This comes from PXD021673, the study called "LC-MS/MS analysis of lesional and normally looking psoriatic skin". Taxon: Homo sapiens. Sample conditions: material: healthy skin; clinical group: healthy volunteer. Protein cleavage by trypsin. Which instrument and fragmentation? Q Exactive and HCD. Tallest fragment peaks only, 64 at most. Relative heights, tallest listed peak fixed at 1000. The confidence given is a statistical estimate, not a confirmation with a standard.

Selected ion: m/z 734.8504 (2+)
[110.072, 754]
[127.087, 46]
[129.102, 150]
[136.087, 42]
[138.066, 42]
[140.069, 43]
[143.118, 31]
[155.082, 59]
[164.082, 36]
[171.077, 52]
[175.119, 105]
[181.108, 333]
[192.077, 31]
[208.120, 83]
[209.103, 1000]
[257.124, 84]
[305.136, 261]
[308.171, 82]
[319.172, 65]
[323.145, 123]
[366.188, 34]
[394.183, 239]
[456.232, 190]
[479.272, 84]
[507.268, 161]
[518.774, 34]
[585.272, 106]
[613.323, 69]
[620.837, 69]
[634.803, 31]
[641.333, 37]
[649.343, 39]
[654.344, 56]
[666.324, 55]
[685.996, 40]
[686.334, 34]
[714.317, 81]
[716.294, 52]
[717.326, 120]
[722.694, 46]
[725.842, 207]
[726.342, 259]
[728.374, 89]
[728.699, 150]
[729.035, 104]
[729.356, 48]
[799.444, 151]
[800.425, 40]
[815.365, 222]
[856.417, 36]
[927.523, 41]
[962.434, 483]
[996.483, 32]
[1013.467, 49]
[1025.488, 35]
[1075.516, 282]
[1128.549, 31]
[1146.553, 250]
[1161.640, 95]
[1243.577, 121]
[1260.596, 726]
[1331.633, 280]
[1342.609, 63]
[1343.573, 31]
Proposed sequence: HANALFTEEHGSR
ID confidence: 99%
PTMs: none; Chemical formula: C62H93N21O21; Precursor error: +0.5 ppm; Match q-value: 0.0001; Source protein: Collagen alpha-5(VI) chain (COL6A5, A8TX70); Protein positions: 899-911; Order not fixed by the main ion series: G11-S12
Matched peaks: imm. H at 110.07, y1 at 175.12, a2 at 181.11, b2 at 209.10, internal ANA at 257.12, b3-H2O at 305.14, y3 at 319.17, b3 at 323.15, a4 at 366.19, b4 at 394.18, y4 at 456.23, a5 at 479.27, b5 at 507.27, y5 at 585.27, y12++ at 666.32, y6 at 714.32, prec-H2O++ at 725.84, prec-NH3++ at 726.34, y7 at 815.37, y8 at 962.43, b9 at 1013.47, y9 at 1075.52, y10-H2O at 1128.55, y10 at 1146.55, y11-NH3 at 1243.58, y11 at 1260.60, y12 at 1331.63